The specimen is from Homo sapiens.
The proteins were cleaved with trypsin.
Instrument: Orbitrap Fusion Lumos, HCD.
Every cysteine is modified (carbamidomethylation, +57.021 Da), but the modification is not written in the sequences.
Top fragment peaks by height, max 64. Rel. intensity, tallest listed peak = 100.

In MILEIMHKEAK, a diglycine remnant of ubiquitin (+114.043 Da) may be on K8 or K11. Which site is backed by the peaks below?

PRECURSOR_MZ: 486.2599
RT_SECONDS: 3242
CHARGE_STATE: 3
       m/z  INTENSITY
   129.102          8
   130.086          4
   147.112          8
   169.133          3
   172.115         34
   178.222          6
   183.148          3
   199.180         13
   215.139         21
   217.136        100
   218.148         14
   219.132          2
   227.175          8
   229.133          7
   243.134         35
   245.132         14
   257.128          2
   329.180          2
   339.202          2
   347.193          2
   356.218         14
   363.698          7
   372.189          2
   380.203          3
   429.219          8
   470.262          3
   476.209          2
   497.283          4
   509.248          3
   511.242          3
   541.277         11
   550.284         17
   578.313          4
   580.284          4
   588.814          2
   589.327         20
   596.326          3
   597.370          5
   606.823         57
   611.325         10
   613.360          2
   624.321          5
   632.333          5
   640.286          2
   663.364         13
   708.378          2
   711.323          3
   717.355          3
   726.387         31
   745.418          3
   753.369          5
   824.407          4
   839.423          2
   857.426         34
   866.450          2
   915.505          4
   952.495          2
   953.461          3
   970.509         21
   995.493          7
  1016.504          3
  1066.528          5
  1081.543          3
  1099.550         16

The modification is placed on K8, which gives MILEIMHK(+114.04)EAK. Compatible with y1 at 147.112, y2 at 218.148 and y3 at 347.193: K8. Not compatible: K11.

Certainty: very strong
Ions assigned:
  147.112 y1
  218.148 y2
  347.193 y3
  589.327 y4
  726.387 y5
  363.698 y5(2+)
  857.426 y6
  429.219 y6(2+)
  970.509 y7
  1099.550 y8
  550.284 y8(2+)
  606.823 y9(2+)
  663.364 y10(2+)
  245.132 b2
  129.102 y1-H2O
  130.086 y1-NH3
  329.180 y3-H2O
  708.378 y5-H2O
  839.423 y6-H2O
  952.495 y7-H2O
  1081.543 y8-H2O
  541.277 y8-H2O(2+)
  217.136 a2
  199.180 int. IL-CO
  215.139 int. LE-CO
  227.175 int. IL
  243.134 int. LE
  356.218 int. ILE
  372.189 int. K(+114.04)E
  380.203 int. HK(+114.04)
  509.248 int. HK(+114.04)E
  511.242 int. MHK(+114.04)
  580.284 int. HK(+114.04)EA
  640.286 int. MHK(+114.04)E